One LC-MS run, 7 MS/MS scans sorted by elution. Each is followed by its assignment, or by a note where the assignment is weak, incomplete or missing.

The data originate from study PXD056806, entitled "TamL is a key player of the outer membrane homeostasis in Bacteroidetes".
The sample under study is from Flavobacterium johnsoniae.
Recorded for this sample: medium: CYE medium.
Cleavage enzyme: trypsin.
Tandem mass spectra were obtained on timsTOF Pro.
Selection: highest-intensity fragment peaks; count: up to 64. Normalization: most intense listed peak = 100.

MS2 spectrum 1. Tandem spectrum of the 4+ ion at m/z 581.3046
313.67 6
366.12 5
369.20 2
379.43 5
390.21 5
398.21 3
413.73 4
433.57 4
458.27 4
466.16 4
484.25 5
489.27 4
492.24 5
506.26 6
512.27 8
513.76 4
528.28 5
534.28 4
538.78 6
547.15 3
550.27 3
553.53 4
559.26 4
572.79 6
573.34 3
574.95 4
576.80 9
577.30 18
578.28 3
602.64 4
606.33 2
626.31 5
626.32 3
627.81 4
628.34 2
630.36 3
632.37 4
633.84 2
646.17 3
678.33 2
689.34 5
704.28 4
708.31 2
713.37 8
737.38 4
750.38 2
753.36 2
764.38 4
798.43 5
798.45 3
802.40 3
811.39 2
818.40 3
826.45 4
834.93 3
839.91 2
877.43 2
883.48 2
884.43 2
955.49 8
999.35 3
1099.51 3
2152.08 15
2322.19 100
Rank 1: LGAGLRNDNNKDVELSHTVNR
Certainty: probable, 90%
Other contenders: none in contention
PTMs: none | Calculated mass: 2321.1836 Da | Matched intensity: 52% | Bond coverage: 7 of 20
Interpreted peaks:
313.67 6 y5++
366.12 5 unassigned
369.20 2 unassigned
379.43 5 unassigned
390.21 5 b8-H2O++
398.21 3 unassigned
413.73 4 y7++
433.57 4 unassigned
458.27 4 unassigned
466.16 4 unassigned
484.25 5 unassigned
489.27 4 y4
492.24 5 unassigned
506.26 6 unassigned
512.27 8 unassigned
513.76 4 unassigned
528.28 5 unassigned
534.28 4 unassigned
538.78 6 y19++++
547.15 3 unassigned
550.27 3 unassigned
553.53 4 unassigned
559.26 4 unassigned
572.79 6 unassigned
573.34 3 unassigned
574.95 4 unassigned
576.80 9 parent-H2O++++
577.30 18 b11++
578.28 3 unassigned
602.64 4 unassigned
606.33 2 unassigned
626.31 5 b12-NH3++
626.32 3 unassigned
627.81 4 unassigned
628.34 2 unassigned
630.36 3 unassigned
632.37 4 unassigned
633.84 2 unassigned
646.17 3 unassigned
678.33 2 unassigned
689.34 5 unassigned
704.28 4 unassigned
708.31 2 unassigned
713.37 8 y6
737.38 4 unassigned
750.38 2 unassigned
753.36 2 unassigned
764.38 4 unassigned
798.43 5 unassigned
798.45 3 unassigned
802.40 3 unassigned
811.39 2 unassigned
818.40 3 unassigned
826.45 4 y7
834.93 3 unassigned
839.91 2 unassigned
877.43 2 unassigned
883.48 2 unassigned
884.43 2 unassigned
955.49 8 y8
999.35 3 unassigned
1099.51 3 unassigned
2152.08 15 y19
2322.19 100 parent

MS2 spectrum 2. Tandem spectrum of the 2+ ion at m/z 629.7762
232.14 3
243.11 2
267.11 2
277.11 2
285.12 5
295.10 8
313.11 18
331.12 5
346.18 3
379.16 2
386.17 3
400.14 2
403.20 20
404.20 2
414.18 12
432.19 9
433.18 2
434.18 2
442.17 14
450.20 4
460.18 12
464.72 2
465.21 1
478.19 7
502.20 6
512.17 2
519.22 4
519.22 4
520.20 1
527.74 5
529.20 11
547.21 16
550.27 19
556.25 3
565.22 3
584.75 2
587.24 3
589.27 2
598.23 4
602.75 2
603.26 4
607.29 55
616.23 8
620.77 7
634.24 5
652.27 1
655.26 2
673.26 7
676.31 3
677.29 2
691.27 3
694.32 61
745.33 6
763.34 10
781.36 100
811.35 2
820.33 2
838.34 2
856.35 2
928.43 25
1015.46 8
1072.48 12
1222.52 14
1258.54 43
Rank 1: EGGSFSSGFGNGR
Certainty: secure, 99%
Other contenders: none in contention
PTMs: none | Calculated mass: 1257.5374 Da | Matched intensity: 76% | Bond coverage: 10 of 12
Interpreted peaks:
232.14 3 y2
243.11 2 unassigned
267.11 2 unassigned
277.11 2 unassigned
285.12 5 unassigned
295.10 8 unassigned
313.11 18 b4-H2O
331.12 5 b4
346.18 3 y3
379.16 2 internal-GSFS
386.17 3 y4-NH3
400.14 2 unassigned
403.20 20 y4
404.20 2 unassigned
414.18 12 unassigned
432.19 9 unassigned
433.18 2 unassigned
434.18 2 unassigned
442.17 14 unassigned
450.20 4 a5
460.18 12 b5-H2O
464.72 2 y9++
465.21 1 unassigned
478.19 7 b5
502.20 6 unassigned
512.17 2 unassigned
519.22 4 unassigned
519.22 4 unassigned
520.20 1 unassigned
527.74 5 y11-H2O++
529.20 11 unassigned
547.21 16 b6-H2O
550.27 19 y5
556.25 3 y12-H2O++
565.22 3 b6
584.75 2 unassigned
587.24 3 unassigned
589.27 2 unassigned
598.23 4 unassigned
602.75 2 unassigned
603.26 4 unassigned
607.29 55 y6
616.23 8 unassigned
620.77 7 parent-H2O++
634.24 5 b7-H2O
652.27 1 b7
655.26 2 unassigned
673.26 7 unassigned
676.31 3 y7-H2O
677.29 2 y7-NH3
691.27 3 b8-H2O
694.32 61 y7
745.33 6 unassigned
763.34 10 y8-H2O
781.36 100 y8
811.35 2 unassigned
820.33 2 unassigned
838.34 2 b9-H2O
856.35 2 b9
928.43 25 y9
1015.46 8 y10
1072.48 12 y11
1222.52 14 unassigned
1258.54 43 parent

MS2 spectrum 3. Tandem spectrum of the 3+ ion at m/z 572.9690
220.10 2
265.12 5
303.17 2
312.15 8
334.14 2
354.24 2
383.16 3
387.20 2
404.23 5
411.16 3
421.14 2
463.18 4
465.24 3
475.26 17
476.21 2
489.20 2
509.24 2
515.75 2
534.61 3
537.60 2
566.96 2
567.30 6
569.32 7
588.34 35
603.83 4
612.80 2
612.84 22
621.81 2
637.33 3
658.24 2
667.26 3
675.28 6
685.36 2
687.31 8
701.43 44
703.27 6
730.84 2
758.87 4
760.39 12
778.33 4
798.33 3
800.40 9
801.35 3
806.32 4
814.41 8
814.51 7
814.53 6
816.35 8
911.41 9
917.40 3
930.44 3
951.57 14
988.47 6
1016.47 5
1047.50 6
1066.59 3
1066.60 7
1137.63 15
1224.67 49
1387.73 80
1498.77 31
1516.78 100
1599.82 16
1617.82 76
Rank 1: VTEYSADHIIIATGAR
Certainty: secure, 99%
Other contenders: none in contention
PTMs: none | Calculated mass: 1715.8842 Da | Matched intensity: 79% | Bond coverage: 12 of 15
Interpreted peaks:
220.10 2 unassigned
265.12 5 unassigned
303.17 2 unassigned
312.15 8 unassigned
334.14 2 unassigned
354.24 2 unassigned
383.16 3 unassigned
387.20 2 y4-NH3
404.23 5 y4
411.16 3 internal-SADH
421.14 2 unassigned
463.18 4 unassigned
465.24 3 unassigned
475.26 17 y5
476.21 2 unassigned
489.20 2 unassigned
509.24 2 unassigned
515.75 2 unassigned
534.61 3 unassigned
537.60 2 unassigned
566.96 2 parent-H2O+++
567.30 6 parent-NH3+++
569.32 7 y11++
588.34 35 y6
603.83 4 y12-H2O++
612.80 2 b11-H2O++
612.84 22 y12++
621.81 2 b11++
637.33 3 unassigned
658.24 2 unassigned
667.26 3 unassigned
675.28 6 unassigned
685.36 2 y13-H2O++
687.31 8 unassigned
701.43 44 y7
703.27 6 unassigned
730.84 2 unassigned
758.87 4 unassigned
760.39 12 unassigned
778.33 4 unassigned
798.33 3 unassigned
800.40 9 y15-H2O++
801.35 3 unassigned
806.32 4 unassigned
814.41 8 unassigned
814.51 7 y8
814.53 6 unassigned
816.35 8 unassigned
911.41 9 unassigned
917.40 3 unassigned
930.44 3 unassigned
951.57 14 y9
988.47 6 a9
1016.47 5 b9
1047.50 6 unassigned
1066.59 3 unassigned
1066.60 7 y10
1137.63 15 y11
1224.67 49 y12
1387.73 80 y13
1498.77 31 y14-H2O
1516.78 100 y14
1599.82 16 y15-H2O
1617.82 76 y15

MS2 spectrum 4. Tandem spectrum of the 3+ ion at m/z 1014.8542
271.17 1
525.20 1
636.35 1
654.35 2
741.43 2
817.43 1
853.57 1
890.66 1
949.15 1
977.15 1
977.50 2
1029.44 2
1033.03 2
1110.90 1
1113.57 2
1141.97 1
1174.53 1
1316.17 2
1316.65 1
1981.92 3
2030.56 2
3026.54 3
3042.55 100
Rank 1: IGQLNQYTGDNQATGPITINPNKQSEIK
Certainty: uncertain, 60%
Other contenders: none in contention
Interpreted peaks:
271.17 1 a3
525.20 1 unassigned
636.35 1 y11++
654.35 2 b6
741.43 2 y13++
817.43 1 b7
853.57 1 unassigned
890.66 1 unassigned
949.15 1 unassigned
977.15 1 unassigned
977.50 2 unassigned
1029.44 2 unassigned
1033.03 2 unassigned
1110.90 1 unassigned
1113.57 2 y21++
1141.97 1 unassigned
1174.53 1 unassigned
1316.17 2 y24++
1316.65 1 unassigned
1981.92 3 unassigned
2030.56 2 unassigned
3026.54 3 unassigned
3042.55 100 unassigned

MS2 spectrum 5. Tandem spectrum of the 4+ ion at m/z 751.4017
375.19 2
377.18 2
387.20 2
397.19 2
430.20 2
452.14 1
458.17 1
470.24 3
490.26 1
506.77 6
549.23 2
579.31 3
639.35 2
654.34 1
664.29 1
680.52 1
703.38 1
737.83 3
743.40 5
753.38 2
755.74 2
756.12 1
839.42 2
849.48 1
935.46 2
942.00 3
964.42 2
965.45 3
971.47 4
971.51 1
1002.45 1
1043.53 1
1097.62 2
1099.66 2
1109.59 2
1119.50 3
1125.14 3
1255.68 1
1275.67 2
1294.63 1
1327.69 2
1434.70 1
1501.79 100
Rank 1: NIMGASTTQKVIGSIQHLEYSIADAINK
Certainty: uncertain, 60%
Other contenders: none in contention
Interpreted peaks:
375.19 2 unassigned
377.18 2 unassigned
387.20 2 unassigned
397.19 2 unassigned
430.20 2 unassigned
452.14 1 unassigned
458.17 1 unassigned
470.24 3 unassigned
490.26 1 unassigned
506.77 6 unassigned
549.23 2 unassigned
579.31 3 unassigned
639.35 2 unassigned
654.34 1 unassigned
664.29 1 unassigned
680.52 1 unassigned
703.38 1 unassigned
737.83 3 unassigned
743.40 5 unassigned
753.38 2 unassigned
755.74 2 unassigned
756.12 1 unassigned
839.42 2 unassigned
849.48 1 unassigned
935.46 2 unassigned
942.00 3 unassigned
964.42 2 unassigned
965.45 3 unassigned
971.47 4 unassigned
971.51 1 unassigned
1002.45 1 unassigned
1043.53 1 unassigned
1097.62 2 unassigned
1099.66 2 unassigned
1109.59 2 unassigned
1119.50 3 unassigned
1125.14 3 unassigned
1255.68 1 unassigned
1275.67 2 unassigned
1294.63 1 unassigned
1327.69 2 unassigned
1434.70 1 unassigned
1501.79 100 b15

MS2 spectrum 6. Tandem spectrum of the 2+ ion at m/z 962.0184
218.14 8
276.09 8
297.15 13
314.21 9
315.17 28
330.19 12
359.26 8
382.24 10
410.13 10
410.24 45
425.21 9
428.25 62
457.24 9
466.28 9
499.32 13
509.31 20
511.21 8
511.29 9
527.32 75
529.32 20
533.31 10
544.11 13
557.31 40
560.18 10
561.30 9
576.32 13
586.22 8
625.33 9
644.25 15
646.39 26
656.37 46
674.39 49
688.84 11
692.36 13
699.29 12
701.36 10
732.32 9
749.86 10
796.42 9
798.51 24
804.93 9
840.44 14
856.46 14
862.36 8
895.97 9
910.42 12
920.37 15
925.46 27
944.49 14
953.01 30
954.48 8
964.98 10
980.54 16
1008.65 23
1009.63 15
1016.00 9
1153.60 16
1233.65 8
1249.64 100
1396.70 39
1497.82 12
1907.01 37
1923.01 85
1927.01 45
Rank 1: VNTLVFPNLESANITYK
Certainty: probable, 90%
Other contenders: none in contention
PTMs: none | Calculated mass: 1922.0149 Da | Matched intensity: 43% | Bond coverage: 6 of 16
Interpreted peaks:
218.14 8 unassigned
276.09 8 unassigned
297.15 13 unassigned
314.21 9 internal-TLV
315.17 28 b3
330.19 12 unassigned
359.26 8 unassigned
382.24 10 unassigned
410.13 10 unassigned
410.24 45 b4-H2O
425.21 9 unassigned
428.25 62 b4
457.24 9 unassigned
466.28 9 unassigned
499.32 13 unassigned
509.31 20 b5-H2O
511.21 8 unassigned
511.29 9 unassigned
527.32 75 b5
529.32 20 unassigned
533.31 10 unassigned
544.11 13 unassigned
557.31 40 unassigned
560.18 10 unassigned
561.30 9 unassigned
576.32 13 unassigned
586.22 8 unassigned
625.33 9 y11++
644.25 15 unassigned
646.39 26 unassigned
656.37 46 b6-H2O
674.39 49 b6
688.84 11 unassigned
692.36 13 y6-NH3
699.29 12 unassigned
701.36 10 unassigned
732.32 9 unassigned
749.86 10 unassigned
796.42 9 y7
798.51 24 unassigned
804.93 9 y14++
840.44 14 unassigned
856.46 14 unassigned
862.36 8 unassigned
895.97 9 unassigned
910.42 12 unassigned
920.37 15 unassigned
925.46 27 y8
944.49 14 unassigned
953.01 30 parent-H2O++
954.48 8 unassigned
964.98 10 unassigned
980.54 16 unassigned
1008.65 23 unassigned
1009.63 15 unassigned
1016.00 9 unassigned
1153.60 16 unassigned
1233.65 8 unassigned
1249.64 100 y11
1396.70 39 y12
1497.82 12 unassigned
1907.01 37 unassigned
1923.01 85 unassigned
1927.01 45 unassigned

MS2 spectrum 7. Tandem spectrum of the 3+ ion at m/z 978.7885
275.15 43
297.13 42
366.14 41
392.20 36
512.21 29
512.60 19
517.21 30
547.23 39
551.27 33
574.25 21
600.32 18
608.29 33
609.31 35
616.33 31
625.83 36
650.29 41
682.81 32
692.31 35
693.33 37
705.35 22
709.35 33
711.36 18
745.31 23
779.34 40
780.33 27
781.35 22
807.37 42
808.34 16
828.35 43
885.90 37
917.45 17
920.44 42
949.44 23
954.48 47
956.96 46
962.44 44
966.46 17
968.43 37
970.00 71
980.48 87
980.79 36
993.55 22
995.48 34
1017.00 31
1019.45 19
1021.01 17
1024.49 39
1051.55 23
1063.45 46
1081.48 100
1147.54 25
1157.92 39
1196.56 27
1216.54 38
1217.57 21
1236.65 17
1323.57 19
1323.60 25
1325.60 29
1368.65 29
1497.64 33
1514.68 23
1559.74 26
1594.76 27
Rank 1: IAYEDLEQGQSFMVEIDEQTGFQEK
Certainty: probable, 90%
Other contenders: none in contention
PTMs: none | Calculated mass: 2933.3277 Da | Matched intensity: 24% | Bond coverage: 9 of 24
Interpreted peaks:
275.15 43 unassigned
297.13 42 unassigned
366.14 41 unassigned
392.20 36 unassigned
512.21 29 unassigned
512.60 19 unassigned
517.21 30 unassigned
547.23 39 unassigned
551.27 33 unassigned
574.25 21 b5-H2O
600.32 18 unassigned
608.29 33 y5
609.31 35 unassigned
616.33 31 unassigned
625.83 36 unassigned
650.29 41 unassigned
682.81 32 unassigned
692.31 35 y6-NH3
693.33 37 unassigned
705.35 22 b6
709.35 33 y6
711.36 18 unassigned
745.31 23 unassigned
779.34 40 unassigned
780.33 27 unassigned
781.35 22 unassigned
807.37 42 unassigned
808.34 16 unassigned
828.35 43 unassigned
885.90 37 y15-NH3++
917.45 17 unassigned
920.44 42 unassigned
949.44 23 y8-NH3
954.48 47 unassigned
956.96 46 unassigned
962.44 44 b8
966.46 17 y8
968.43 37 unassigned
970.00 71 unassigned
980.48 87 unassigned
980.79 36 unassigned
993.55 22 unassigned
995.48 34 unassigned
1017.00 31 unassigned
1019.45 19 b9
1021.01 17 unassigned
1024.49 39 unassigned
1051.55 23 unassigned
1063.45 46 y9-H2O
1081.48 100 y9
1147.54 25 b10
1157.92 39 unassigned
1196.56 27 unassigned
1216.54 38 b11-H2O
1217.57 21 unassigned
1236.65 17 unassigned
1323.57 19 unassigned
1323.60 25 y11
1325.60 29 unassigned
1368.65 29 unassigned
1497.64 33 unassigned
1514.68 23 unassigned
1559.74 26 unassigned
1594.76 27 unassigned